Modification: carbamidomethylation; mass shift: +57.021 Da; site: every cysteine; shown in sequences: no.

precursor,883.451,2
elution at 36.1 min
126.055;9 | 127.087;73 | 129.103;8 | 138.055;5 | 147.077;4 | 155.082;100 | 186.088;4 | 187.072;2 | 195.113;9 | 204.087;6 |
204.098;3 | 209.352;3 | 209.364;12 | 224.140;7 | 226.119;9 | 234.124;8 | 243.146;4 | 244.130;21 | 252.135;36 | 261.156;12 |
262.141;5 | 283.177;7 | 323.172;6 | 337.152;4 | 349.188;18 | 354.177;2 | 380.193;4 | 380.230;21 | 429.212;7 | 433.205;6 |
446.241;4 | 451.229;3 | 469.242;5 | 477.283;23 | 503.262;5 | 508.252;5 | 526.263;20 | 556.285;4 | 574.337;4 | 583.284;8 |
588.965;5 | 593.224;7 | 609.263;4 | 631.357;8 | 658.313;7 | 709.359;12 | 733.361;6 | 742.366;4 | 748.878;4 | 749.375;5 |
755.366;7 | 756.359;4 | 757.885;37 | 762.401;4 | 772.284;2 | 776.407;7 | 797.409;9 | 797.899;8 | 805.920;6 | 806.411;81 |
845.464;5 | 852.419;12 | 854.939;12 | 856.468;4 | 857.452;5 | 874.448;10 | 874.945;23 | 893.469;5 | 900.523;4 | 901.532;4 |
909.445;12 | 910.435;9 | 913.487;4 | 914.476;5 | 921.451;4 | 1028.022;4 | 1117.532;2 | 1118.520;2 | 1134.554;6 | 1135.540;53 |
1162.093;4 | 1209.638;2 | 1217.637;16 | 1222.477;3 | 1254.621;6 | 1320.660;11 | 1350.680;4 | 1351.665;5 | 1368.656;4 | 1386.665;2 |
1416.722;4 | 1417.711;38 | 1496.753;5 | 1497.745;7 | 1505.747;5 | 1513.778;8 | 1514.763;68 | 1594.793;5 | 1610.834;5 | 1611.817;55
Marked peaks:
mz,ion
261.156,y2
433.205,y4
658.313,y6
755.366,y7
852.419,y8
909.445,y9
1135.540,y11
1320.660,y13
1417.711,y14
709.359,y14++
1514.763,y15
757.885,y15++
1611.817,y16
806.411,y16++
854.939,y17++
155.082,b2
252.135,b3
349.188,b4
446.241,b5
503.262,b6
631.357,b7
857.452,b9
914.476,b10
1505.747,b16
129.103,y1-H2O
243.146,y2-H2O
244.130,y2-NH3
1117.532,y11-H2O
1118.520,y11-NH3
1496.753,y15-H2O
1497.745,y15-NH3
748.878,y15-H2O++
749.375,y15-NH3++
1594.793,y16-NH3
797.409,y16-H2O++
797.899,y16-NH3++
234.124,b3-H2O
127.087,a2
224.140,a3
874.448,prec-H2O++
186.088,int. QG
187.072,int. Q(deam)G
195.113,int. PP
226.119,int. PQ
283.177,int. PGK
323.172,int. PPQ
380.193,int. PPQG
380.230,int. PPGK
477.283,int. PPPGK
574.337,int. PPPPGK
609.263,int. PPQGDN
Proposed peptide: GPPPPGKPQ(deam)GPPPQGDNK
Certainty: high, 99%
Intensity explained: 75%
Protein match: Basic salivary proline-rich protein 2 (PRB2, P02812)
Taxon: Homo sapiens
Order not fixed by the main ion series: P8-Q9, P13-Q14, G15-D16, N17-K18

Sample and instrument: The sample originates from Homo sapiens. Recorded for this sample: material: stimulated saliva; extract: LysC and trypsin digest; method: nano-LC C18 reversed phase, Q Exactive HF, top12 DDA HCD. The experiment used HCD for fragmentation.